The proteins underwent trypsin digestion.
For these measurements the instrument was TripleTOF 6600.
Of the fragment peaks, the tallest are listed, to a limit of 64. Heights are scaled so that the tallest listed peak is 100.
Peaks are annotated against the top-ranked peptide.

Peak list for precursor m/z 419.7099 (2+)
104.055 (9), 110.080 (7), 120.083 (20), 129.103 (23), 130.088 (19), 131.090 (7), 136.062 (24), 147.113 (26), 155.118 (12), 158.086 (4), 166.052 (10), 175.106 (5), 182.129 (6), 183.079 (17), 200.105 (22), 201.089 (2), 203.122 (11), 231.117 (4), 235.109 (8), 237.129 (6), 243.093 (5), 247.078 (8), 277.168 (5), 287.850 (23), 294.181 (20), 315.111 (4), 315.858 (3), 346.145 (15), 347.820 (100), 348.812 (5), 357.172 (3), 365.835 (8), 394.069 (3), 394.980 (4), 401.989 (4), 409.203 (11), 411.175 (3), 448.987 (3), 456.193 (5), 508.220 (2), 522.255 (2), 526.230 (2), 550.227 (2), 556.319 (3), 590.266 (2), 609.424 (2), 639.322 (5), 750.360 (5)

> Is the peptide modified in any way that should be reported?
Nope.

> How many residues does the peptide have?
Its length is 7 residues.

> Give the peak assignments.
147.113 -> y1; 294.181 -> y2; 409.203 -> y3; 639.322 -> y5; 200.105 -> b2; 129.103 -> y1-H2O; 130.088 -> y1-NH3; 750.360 -> y6-NH3; 183.079 -> b2-NH3; 346.145 -> internal-VMD; 104.055 -> imm M; 120.083 -> imm F

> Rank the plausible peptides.
AQVMDFK (good, 95%)

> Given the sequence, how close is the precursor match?
The calculated value is m/z 419.7100, and the resulting error is -0.3 ppm.